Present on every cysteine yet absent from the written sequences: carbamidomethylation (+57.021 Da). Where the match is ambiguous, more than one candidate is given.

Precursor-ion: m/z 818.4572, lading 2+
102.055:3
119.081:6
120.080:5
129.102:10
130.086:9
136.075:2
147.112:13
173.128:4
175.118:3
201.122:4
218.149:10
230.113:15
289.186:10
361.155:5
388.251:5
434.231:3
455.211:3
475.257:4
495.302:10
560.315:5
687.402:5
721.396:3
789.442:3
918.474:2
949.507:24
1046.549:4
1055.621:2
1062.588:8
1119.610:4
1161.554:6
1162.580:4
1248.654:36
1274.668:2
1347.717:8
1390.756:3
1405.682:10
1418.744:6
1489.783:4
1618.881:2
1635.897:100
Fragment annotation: 147.112 = y1 +K, 218.149 = y2 +A, 289.186 = y3 +A, 388.251 = y4 +V, 687.402 = y7 +IGE, 495.302 = b5, 721.396 = b7 +PE, 949.507 = b9 +LD, 475.257 = b9++, 1062.588 = b10 +I, 1119.610 = b11 +G, 560.315 = b11++, 1248.654 = b12 +E, 1347.717 = b13 +V, 1418.744 = b14 +A, 1489.783 = b15 +A, 129.102 = y1-H2O, 130.086 = y1-NH3, 201.122 = y2-NH3, 1390.756 = y14-H2O, 1635.897 = p, 455.211 = int. PELD, 102.055 = immonium E
Likeliest peptide: RAPGLPELDIGEVAAK
How sure: 99%
Modifications: none
Mass error: +0.4 ppm
Bond coverage: 9 of 15
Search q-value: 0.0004
Protein match: Membrane-associated phosphatidylinositol transfer protein 2 (PITPNM2, Q9BZ72)
Taxon: Homo sapiens
Order not shown by the fragments: R1-L5, P6-E7, L8-D9

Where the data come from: The sample was obtained from Homo sapiens. Experimental condition: strain: peripheral blood mononuclear cells; material: whole cell lysate; extract: affinity pull-down on immobilised UNC0965 (biotinylated UNC0638). Enzyme: trypsin. The mass spectrometer used for acquisition was Q Exactive. Note that fragments of known charge are reported as if singly charged.